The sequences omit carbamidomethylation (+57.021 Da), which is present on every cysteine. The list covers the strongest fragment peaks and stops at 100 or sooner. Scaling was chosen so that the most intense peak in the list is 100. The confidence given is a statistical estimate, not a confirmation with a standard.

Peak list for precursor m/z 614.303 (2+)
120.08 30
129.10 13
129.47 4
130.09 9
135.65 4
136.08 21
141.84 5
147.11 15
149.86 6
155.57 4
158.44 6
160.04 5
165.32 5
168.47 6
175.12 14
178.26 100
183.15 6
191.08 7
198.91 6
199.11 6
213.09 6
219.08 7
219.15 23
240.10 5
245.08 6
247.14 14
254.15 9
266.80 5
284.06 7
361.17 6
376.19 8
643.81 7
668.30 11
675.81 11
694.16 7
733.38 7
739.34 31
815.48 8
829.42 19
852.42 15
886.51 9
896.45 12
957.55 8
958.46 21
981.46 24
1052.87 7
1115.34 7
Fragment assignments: F immonium = 120.08, Y immonium = 136.08, y1 = 175.12, a2 = 219.15, b2 = 247.14, y6-H2O++ = 361.17, b3 = 376.19, y5 = 668.30, y6 = 739.34, y7 = 852.42, y8 = 981.46
Best candidate: VFEIAYSQDR (very strong)
Formula: C55H82N14O18; Monoisotopic mass: 1226.5932 Da; Matched intensity: 35%; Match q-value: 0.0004

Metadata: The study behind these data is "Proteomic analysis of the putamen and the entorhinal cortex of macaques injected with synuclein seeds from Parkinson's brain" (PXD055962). Conditions of this sample: organism: Papio (baboon). The protein sample was treated with trypsin for digestion. Note that the data were acquired on Orbitrap Fusion Lumos with HCD fragmentation.